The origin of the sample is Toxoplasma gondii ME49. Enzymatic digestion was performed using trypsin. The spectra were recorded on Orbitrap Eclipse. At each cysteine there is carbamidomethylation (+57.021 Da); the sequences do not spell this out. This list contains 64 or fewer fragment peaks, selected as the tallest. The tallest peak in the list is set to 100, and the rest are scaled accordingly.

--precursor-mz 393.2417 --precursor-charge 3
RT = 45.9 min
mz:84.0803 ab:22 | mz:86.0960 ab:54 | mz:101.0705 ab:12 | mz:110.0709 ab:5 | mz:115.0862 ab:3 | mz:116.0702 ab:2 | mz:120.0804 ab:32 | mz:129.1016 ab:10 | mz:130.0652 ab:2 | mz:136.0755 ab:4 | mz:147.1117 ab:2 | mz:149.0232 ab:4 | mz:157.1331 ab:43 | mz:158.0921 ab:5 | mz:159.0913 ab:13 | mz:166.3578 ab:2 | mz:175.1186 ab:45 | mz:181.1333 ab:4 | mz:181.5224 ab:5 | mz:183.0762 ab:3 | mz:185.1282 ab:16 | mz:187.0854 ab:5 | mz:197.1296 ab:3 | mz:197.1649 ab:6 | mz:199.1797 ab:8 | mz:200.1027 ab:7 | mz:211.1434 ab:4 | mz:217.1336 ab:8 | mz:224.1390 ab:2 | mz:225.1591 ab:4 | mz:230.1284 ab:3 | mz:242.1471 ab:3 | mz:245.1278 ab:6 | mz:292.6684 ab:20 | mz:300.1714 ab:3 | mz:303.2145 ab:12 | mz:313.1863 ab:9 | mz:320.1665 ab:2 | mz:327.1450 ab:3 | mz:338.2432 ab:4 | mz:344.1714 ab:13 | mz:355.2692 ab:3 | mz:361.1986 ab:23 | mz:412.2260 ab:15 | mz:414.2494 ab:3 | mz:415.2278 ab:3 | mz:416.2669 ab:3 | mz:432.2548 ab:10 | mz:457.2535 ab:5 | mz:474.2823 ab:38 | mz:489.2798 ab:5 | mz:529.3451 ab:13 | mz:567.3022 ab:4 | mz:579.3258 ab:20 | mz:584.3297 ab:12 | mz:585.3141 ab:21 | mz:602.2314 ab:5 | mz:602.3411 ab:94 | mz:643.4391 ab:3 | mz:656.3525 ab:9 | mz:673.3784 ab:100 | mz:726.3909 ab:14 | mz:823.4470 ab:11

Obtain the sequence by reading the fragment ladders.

From precursor m/z 393.2417 and charge 3+, the neutral mass comes to 1176.703 Da.

Starting from water plus a proton (19.018), the y series reads from the C-terminus:
y1 175.1186: +156.1008 = R
y2 303.2145: +128.0959 = K
y3 432.2548: +129.0403 = E
y4 579.3258: +147.0710 = F
y5 726.3909: +147.0651 = F
y6 823.4470: +97.0561 = P
Step from the last y ion to MH+: 354.26 = a gap of unknown composition

Sequence with mass gaps: {354.26}PFFEKR.

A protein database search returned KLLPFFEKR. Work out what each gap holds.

KLL accounts for the 354.26 gap (calc. 354.263).
The whole peptide comes to 1176.702 Da, against 1176.703 measured.

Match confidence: almost certain
Marked peaks: 84.08 (imm. K-NH3); 86.10 (imm. L/I); 120.08 (imm. F); 158.09 (y1-NH3); 175.12 (y1); 225.16 (b2-NH3); 303.21 (y2); 338.24 (b3-NH3); 355.27 (b3); 412.23 (y6^2); 414.25 (y3-H2O); 415.23 (y3-NH3); 432.25 (y3); 579.33 (y4); 726.39 (y5); 823.45 (y6)